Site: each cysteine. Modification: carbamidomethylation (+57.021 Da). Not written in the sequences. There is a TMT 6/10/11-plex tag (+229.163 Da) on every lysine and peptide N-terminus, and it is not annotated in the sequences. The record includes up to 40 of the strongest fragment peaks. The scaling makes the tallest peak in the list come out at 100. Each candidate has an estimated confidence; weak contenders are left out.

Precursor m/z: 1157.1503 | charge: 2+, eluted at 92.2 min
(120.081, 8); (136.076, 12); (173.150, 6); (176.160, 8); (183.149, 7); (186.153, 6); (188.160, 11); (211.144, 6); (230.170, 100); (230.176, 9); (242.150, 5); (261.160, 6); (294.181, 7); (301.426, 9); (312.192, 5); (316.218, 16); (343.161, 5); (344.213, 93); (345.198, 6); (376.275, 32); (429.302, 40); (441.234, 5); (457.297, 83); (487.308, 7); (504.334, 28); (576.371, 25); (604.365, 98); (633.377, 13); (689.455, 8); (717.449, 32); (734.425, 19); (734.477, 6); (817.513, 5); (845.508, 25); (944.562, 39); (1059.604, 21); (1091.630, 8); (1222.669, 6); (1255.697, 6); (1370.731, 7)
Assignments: y1 = 376.275; y2 = 504.334; y3 = 633.377; y4 = 734.425; y7 = 1091.630; b1 = 344.213; b2 = 457.297; b3 = 604.365; b4 = 717.449; b5 = 845.508; b7 = 1059.604; b8 = 1222.669; y2-17 = 487.308; a1 = 316.218; a2 = 429.302; a3 = 576.371; a4 = 689.455; a5 = 817.513; internal PL-28 = 183.149; internal PL = 211.144; internal IQ = 242.150; internal LF = 261.160; internal PLT-18 = 294.181; internal PLT = 312.192; internal QVD = 343.161; internal PLTE = 441.234; immonium F = 120.081; immonium Y = 136.076; cleaved tag = 230.170
First choice: NLFIQVDYFPLTEQK (confidence 99%)
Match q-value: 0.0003; Protein: Contactin-associated protein 1 (Cntnap1, O54991); Protein positions: 1155-1169; Order not shown by the fragments: V6-D7, F9-L11

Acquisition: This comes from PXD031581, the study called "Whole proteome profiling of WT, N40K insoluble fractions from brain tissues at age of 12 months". Sample organism: Mus musculus. Sample conditions: run type: fraction series; material: hippocampus; time: 12 months of age; extract: RIPA-insoluble fraction (8 M urea, 2% SDS); tmt mix: wild type and N40K transgenic; fraction: 29. The enzyme used for digestion was trypsin. These are HCD spectra acquired on Q Exactive HF.